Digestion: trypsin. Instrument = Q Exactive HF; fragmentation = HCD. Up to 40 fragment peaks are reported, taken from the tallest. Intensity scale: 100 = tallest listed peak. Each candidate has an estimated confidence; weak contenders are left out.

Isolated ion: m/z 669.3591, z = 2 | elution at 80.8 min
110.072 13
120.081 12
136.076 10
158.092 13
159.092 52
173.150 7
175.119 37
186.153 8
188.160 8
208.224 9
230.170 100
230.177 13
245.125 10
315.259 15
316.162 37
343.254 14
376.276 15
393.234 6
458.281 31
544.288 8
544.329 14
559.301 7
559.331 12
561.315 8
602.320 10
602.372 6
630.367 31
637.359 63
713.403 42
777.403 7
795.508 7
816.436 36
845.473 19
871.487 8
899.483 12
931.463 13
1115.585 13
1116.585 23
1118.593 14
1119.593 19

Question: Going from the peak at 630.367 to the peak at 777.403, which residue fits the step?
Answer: The residue mass of methionine (M) with oxidation is 147.035, which matches the gap of 147.036.

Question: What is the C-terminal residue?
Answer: Residue: arginine (R).

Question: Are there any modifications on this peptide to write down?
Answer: Yes, a TMT 6/10/11-plex tag on the N-terminus and oxidation on M5.

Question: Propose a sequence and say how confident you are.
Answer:
1) [TMT6plex]-LDTAM[Oxidation]WLSR 0.99

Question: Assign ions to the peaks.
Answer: 158.092 -> y1-NH3, 159.092 -> Imm-W, 175.119 -> y1, 230.170 -> cleaved tag, 245.125 -> y2-NH3, 315.259 -> a1, 343.254 -> b1, 458.281 -> b2, 544.288 -> y4-NH3, 559.331 -> b3, 561.315 -> y4, 602.372 -> a4, 630.367 -> b4, 637.359 -> precursor-CH4SO++, 713.403 -> b5-CH4SO, 777.403 -> b5, 816.436 -> y7-CH4SO, 899.483 -> b6-CH4SO, 931.463 -> y8-CH4SO

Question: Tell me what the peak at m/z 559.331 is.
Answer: At m/z 559.331 the ion is b3, which denotes the first 3 residues (LDT), charge 1+.